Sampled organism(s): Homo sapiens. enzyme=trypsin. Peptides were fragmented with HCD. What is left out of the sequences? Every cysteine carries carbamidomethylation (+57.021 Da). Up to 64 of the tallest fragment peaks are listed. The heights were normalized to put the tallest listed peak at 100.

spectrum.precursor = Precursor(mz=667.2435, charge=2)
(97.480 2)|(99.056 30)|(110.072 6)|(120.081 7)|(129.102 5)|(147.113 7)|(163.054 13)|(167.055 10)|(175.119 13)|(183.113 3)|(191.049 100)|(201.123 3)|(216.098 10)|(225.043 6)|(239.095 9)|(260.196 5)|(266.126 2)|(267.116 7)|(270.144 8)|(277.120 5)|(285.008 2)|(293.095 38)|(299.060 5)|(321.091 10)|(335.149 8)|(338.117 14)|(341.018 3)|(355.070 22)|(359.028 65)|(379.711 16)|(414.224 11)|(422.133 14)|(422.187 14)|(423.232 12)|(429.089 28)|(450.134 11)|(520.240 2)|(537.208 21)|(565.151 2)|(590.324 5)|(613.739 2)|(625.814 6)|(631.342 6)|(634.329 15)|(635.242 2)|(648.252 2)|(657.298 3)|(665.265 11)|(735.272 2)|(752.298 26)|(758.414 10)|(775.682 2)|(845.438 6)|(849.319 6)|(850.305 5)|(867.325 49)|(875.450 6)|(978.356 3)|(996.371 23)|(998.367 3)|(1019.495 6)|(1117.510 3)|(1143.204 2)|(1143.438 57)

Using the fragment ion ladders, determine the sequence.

Precursor: m/z 667.2435; charge: 2+; neutral mass: 1332.472 Da.

y ladder (C-terminus first), start = water + proton (19.018):
y1 175.119: +156.101 = R
y2 335.149: +160.030 = C(+57.02)
y4 537.208: +202.059 = a gap consistent with A + M, or D + S
y5 665.265: +128.057 = Q
y6 752.298: +87.033 = S
y7 867.325: +115.027 = D
y8 996.371: +129.046 = E
y9 1143.438: +147.067 = F
From the final y ion to the full peptide (MH+): 190.04 = M(+15.99) with the terminal +43.01

b-ion series, N-terminus onward, starting at 1.007 (a proton):
b1 191.049: +190.042 = M(+15.99) with the terminal +43.01
b2 338.117: +147.068 = F

So far the sequence reads (carb)-M(ox)FEDSQ{202.059}CR, with masses in place of the unread parts.

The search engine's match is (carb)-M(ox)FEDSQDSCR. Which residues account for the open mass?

202.059 = DS (calculated 202.059)
The peptide's calculated mass is 1332.471 Da.

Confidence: confident
Interpreted peaks: 191.049 b(1), 1143.438 y(9), 867.325 y(7), 752.298 y(6), 996.371 y(8), 537.208 y(4), 338.117 b(2), 163.054 a(1), 175.119 y(1), 665.265 y(5), 216.098 internal SQ, 335.149 y(2), 120.081 immonium F, 849.319 y(7)-18, 277.120 internal FE, 850.305 y(7)-17, 978.356 y(8)-18, 635.242 precursor-64^2, 735.272 y(6)-17